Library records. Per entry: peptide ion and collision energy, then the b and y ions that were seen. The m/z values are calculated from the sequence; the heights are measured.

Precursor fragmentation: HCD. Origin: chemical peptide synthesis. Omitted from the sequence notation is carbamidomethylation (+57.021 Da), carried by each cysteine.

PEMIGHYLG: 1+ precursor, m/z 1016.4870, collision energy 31
  227.103;280 b2
  358.143;819 b3
  471.227;529 b4
  489.246;400 y4
  528.249;140 b5
  546.267;210 y5
  659.351;130 y6
  665.308;999 b6
  790.392;90 y7
  828.371;929 b7
  941.455;320 b8

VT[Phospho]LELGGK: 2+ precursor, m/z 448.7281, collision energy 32
  147.113;120 y1
  204.134;230 y2
  261.156;849 y3
  281.090;70 b2
  308.687;10 y6++
  374.240;999 y4
  503.282;739 y5
  616.366;659 y6
  797.380;40 y7

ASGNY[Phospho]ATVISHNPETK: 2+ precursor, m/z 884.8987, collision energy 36
  147.113;130 y1
  159.076;50 b2
  248.160;390 y2
  330.141;140 b4
  474.256;999 y4
  573.170;400 b5
  588.299;440 y5
  644.208;60 b6
  725.358;210 y6
  777.353;60 y13++
  812.390;659 y7
  925.474;539 y8
  1024.542;270 y9
  1125.590;380 y10
  1196.627;280 y11
  1295.542;40 b12

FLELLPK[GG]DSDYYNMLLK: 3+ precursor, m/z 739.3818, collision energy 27
  147.113;20 y1
  260.197;30 y2
  261.160;200 b2
  390.202;90 b3
  503.286;70 b4
  616.370;30 b5
  781.428;40 y6
  800.887;999 y12++
  857.429;280 y13++
  913.971;40 y14++
  944.491;30 y7
  978.493;140 y15++
  978.974;130 b15++
  1035.035;20 y16++
  1059.518;30 y8
  1146.550;30 y9
  1261.577;50 y10
  1600.768;40 y12

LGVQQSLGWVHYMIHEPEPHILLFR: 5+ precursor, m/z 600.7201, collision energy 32
  171.113;190 b2
  175.119;100 y1
  270.181;100 b3
  322.187;60 y2
  398.240;70 b4
  399.753;200 y6++
  435.271;200 y3
  448.279;999 y7++
  463.254;50 y11+++
  526.298;50 b5
  548.355;579 y4
  561.327;430 y9++
  598.984;60 y14+++
  603.325;30 b11++
  613.330;80 b6
  644.670;290 y15+++
  661.440;470 y5
  677.693;120 y16+++
  684.857;30 b12++
  694.378;170 y11++
  734.698;20 b19+++
  739.719;60 y17+++
  750.377;20 b13++
  750.920;50 y12++
  758.726;340 y18+++
  780.385;20 b20+++
  798.498;80 y6
  816.440;120 y13++
  825.432;170 y20+++
  895.551;380 y7
  897.972;190 y14++
  966.501;130 y15++
  1016.035;50 y16++
  1024.594;20 y8
  1121.647;509 y9
  1250.689;60 y10
  1387.748;20 y11

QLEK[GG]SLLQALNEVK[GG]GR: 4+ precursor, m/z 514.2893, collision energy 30
  175.119;30 y1
  232.140;360 y2
  237.643;50 y3++
  242.150;240 b2
  287.177;80 y4++
  351.698;30 y5++
  371.193;70 b3
  376.876;20 y9+++
  407.227;30 b6++
  408.720;100 y6++
  414.570;30 y10+++
  463.769;30 b7++
  465.262;80 y7++
  474.278;999 y3
  481.276;20 y12+++
  500.780;130 y8++
  527.798;70 b8++
  563.317;50 b9++
  564.810;160 y9++
  573.347;410 y4
  613.330;30 b4
  619.859;20 b10++
  621.352;160 y10++
  676.880;20 b11++
  677.894;10 y11++
  700.362;10 b5
  702.389;250 y5
  741.402;20 b12++
  813.446;60 b6
  816.432;440 y6
  926.531;20 b7
  929.516;150 y7
  1000.553;170 y8
  1054.589;10 b8

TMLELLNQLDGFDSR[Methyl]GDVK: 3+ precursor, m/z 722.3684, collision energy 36
  147.113;190 y1
  233.095;999 b2
  246.181;599 y2
  346.180;240 b3
  475.222;190 b4
  497.751;100 y9++
  611.807;180 y11++
  675.378;500 y6
  675.836;70 y12++
  732.857;360 y13++
  789.400;210 y14++
  790.405;90 y7
  845.942;230 y15++
  910.463;110 y16++
  937.474;180 y8
  967.005;110 y17++
  994.495;849 y9
  1109.522;879 y10
  1222.606;549 y11
  1350.665;150 y12
  1464.708;280 y13

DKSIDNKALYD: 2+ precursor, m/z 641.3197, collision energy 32
  134.045;60 y1
  244.129;729 b2
  297.108;999 y2
  331.161;350 b3
  401.209;20 b7++
  410.192;40 y3
  436.727;120 b8++
  444.245;160 b4
  481.229;10 y4
  493.269;130 b9++
  559.272;200 b5
  574.801;130 b10++
  583.806;170 y10++
  609.324;80 y5
  673.315;40 b6
  723.367;150 y6
  801.410;100 b7
  838.394;210 y7
  872.447;140 b8
  951.478;130 y8
  985.531;280 b9
  1038.510;290 y9

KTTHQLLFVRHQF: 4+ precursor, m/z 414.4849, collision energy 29
  166.086;540 y1
  234.632;328 b4++
  294.145;164 y2
  298.661;197 b5++
  355.203;147 b6++
  417.224;279 y6++
  442.247;328 y10+++
  454.598;426 b11+++
  468.257;246 b4
  473.767;459 y7++
  475.930;180 y11+++
  509.612;999 y12+++
  530.309;459 y8++
  587.305;82 y4
  594.338;246 y9++
  596.315;131 b5
  612.864;82 b10++
  662.867;197 y10++
  681.394;197 b11++
  686.373;279 y5
  833.442;311 y6
  946.526;147 y7

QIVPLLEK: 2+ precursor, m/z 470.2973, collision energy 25
  147.113;40 y1
  242.150;100 b2
  276.155;50 y2
  300.192;370 y5++
  341.218;30 b3
  349.726;110 y6++
  389.239;40 y3
  502.324;30 y4
  599.376;999 y5
  698.445;330 y6
  811.529;20 y7